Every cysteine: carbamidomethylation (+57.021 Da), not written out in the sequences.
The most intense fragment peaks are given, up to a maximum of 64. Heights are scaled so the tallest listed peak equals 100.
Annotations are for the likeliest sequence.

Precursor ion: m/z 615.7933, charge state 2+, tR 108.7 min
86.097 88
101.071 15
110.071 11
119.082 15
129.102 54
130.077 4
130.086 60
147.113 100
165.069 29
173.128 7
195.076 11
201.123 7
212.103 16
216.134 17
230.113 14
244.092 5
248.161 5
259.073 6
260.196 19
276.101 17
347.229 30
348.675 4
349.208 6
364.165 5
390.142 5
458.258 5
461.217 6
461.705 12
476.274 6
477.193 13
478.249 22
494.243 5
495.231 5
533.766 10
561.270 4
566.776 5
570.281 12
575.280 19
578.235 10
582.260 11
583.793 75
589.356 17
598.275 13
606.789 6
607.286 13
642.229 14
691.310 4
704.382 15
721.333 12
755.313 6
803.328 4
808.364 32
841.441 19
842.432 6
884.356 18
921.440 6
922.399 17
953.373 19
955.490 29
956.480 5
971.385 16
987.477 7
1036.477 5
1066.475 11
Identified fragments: 147.113 = y1 +K, 260.196 = y2 +I, 347.229 = y3 +S, 476.274 = y4 +E, 589.356 = y5 +L, 704.382 = y6 +D, 841.441 = y7 +H, 955.490 = y8 +N, 478.249 = y8(2+), 276.101 = b2 +M[+15.9949]Q, 390.142 = b3 +N, 642.229 = b5 +HD, 755.313 = b6 +L, 884.356 = b7 +E, 971.385 = b8 +S, 129.102 = y1-H2O, 130.086 = y1-NH3, 458.258 = y4-H2O, 533.766 = y9-NH3(2+), 212.103 = b2-CH4SO, 259.073 = b2-NH3, 578.235 = b5-CH4SO, 953.373 = b8-H2O, 477.193 = b8-H2O(2+), 583.793 = prec-CH4SO(2+), 606.789 = prec-H2O(2+), 173.128 = int(SI-CO), 201.123 = int(SI), 86.097 = Imm-L/I, 101.071 = Imm-Q, 110.071 = Imm-H
Call: M[+15.9949]QNHDLESIK
Chance of being right: 99%
Runners-up: nothing close
Modifications: oxidation on M1 | Elemental formula: C50H83N15O19S | Theoretical neutral mass: 1229.5710 Da | Precursor error: +0.8 ppm | Share of listed intensity explained: 69% | Cleavages seen: 8 of 9 | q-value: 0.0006
Likely also present: TQQHSPQDLSNEETTK [z=3] - 230.113 = b2, 248.161 = y2, 349.208 = y3, 495.231 = b4, 582.260 = b5, 721.333 = y6, 808.364 = y7, 922.399 = b8, 1036.477 = y9

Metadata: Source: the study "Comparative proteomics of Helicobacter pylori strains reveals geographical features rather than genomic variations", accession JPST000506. Sample conditions: organism: Helicobacter pylori. The protease used was trypsin.